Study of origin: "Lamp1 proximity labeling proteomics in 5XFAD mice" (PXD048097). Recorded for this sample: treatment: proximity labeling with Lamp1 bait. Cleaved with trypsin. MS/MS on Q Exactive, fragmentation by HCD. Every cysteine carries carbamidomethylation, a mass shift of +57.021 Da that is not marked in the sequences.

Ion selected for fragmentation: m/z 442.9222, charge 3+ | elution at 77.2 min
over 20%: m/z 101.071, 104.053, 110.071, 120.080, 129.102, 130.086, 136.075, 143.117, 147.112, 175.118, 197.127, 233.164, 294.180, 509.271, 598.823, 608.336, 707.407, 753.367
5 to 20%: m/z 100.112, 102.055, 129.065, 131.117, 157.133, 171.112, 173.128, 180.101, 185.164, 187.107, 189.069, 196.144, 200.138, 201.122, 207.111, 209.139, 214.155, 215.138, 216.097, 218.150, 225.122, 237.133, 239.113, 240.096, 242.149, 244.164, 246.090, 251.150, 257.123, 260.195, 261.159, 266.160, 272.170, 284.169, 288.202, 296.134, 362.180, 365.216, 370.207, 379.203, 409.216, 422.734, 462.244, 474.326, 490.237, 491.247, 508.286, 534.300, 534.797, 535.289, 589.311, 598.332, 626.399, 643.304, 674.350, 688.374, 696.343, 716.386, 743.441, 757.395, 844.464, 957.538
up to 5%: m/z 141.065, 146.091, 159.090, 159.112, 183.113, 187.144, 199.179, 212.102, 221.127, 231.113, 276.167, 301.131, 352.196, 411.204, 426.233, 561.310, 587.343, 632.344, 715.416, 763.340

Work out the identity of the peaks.
101.07 = immonium Q; 110.07 = immonium H; 120.08 = immonium F; 129.10 = y1-H2O+; 130.09 = y1-NH3+; 147.11 = y1+; 214.16 = a2+; 225.12 = b2-NH3+; 242.15 = b2+; 276.17 = y2-H2O+; 294.18 = y2+; 352.20 = b3-H2O+; 370.21 = b3+; 422.73 = y7++; 508.29 = b9-H2O++; 509.27 = y4+; 534.30 = y9-H2O++; 534.80 = y9-NH3++; 598.33 = y10-H2O++; 598.82 = y10-NH3++; 608.34 = y5+; 707.41 = y6+; 844.46 = y7+; 957.54 = y8+

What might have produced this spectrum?
IQQIHVVSQFK
Reliability: 99%
Probable second peptide in the scan: MGGMVSFR (2+), giving 175.12 = y1+; 189.07 = b2+; 246.09 = b3+; 409.22 = y3+; 696.34 = y6+; 753.37 = y7+